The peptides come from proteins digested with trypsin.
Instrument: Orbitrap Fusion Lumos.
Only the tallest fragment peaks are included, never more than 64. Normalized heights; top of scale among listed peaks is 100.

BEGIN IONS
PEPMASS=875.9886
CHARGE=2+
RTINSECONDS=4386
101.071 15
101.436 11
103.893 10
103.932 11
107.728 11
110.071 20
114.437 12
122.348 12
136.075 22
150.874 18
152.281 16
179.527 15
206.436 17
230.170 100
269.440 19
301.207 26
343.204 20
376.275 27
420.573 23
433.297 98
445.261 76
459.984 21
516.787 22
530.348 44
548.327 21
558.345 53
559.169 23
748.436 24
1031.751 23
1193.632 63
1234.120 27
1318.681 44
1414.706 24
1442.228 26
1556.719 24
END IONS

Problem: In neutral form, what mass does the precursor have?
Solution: 1749.963 Da; that is (m/z − 1.00728) times 2.

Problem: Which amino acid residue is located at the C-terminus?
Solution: K, that is, lysine.

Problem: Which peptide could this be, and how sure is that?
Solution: (+229.16)-AGSLPNYATVN(+0.98)GK(+229.16) 0.99

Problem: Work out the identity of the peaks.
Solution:
m/z 230.170: tag ion
m/z 433.297: y2
m/z 445.261: b3
m/z 1193.632: y9
m/z 558.345: b4
m/z 1318.681: b11
m/z 530.348: a4
m/z 376.275: y1
m/z 301.207: b1
m/z 748.436: y5
m/z 136.075: imm. Y
m/z 548.327: y3

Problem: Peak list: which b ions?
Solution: b1, b3, b4 and b11.